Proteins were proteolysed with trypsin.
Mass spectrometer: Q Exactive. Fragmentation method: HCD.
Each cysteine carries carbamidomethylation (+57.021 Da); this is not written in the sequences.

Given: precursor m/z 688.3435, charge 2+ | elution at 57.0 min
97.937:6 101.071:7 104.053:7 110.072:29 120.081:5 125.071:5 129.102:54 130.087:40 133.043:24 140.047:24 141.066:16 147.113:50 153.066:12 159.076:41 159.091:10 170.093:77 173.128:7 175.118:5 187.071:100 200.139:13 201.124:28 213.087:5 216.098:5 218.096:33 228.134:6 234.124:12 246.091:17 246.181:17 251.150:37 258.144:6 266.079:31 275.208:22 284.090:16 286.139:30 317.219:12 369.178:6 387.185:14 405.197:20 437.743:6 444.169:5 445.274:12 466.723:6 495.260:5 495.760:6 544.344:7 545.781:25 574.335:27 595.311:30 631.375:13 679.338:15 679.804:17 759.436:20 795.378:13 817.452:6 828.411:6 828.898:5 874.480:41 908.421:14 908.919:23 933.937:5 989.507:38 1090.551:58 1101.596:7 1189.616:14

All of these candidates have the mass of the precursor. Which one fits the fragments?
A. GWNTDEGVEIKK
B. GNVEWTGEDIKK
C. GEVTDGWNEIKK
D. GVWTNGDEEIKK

Candidate C, GEVTDGWNEIKK.

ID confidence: secure, 99%
Assignments: y1-H2O (129.10) | y1-NH3 (130.09) | y1 (147.11) | a2 (159.08) | imm. W (159.09) | internal VT-CO (173.13) | b2 (187.07) | internal VT (201.12) | a3 (258.14) | y2 (275.21) | b3 (286.14) | b4-H2O (369.18) | b4 (387.19) | y7 2+ (437.74) | y8 2+ (495.26) | y8 2+ 13C (495.76) | y9 2+ (545.78) | y10 2+ (595.31) | y5 (631.38) | precursor-H2O 2+ (679.34) | y6 (817.45) | y7 (874.48) | y8 (989.51) | y9 (1090.55) | y10 (1189.62)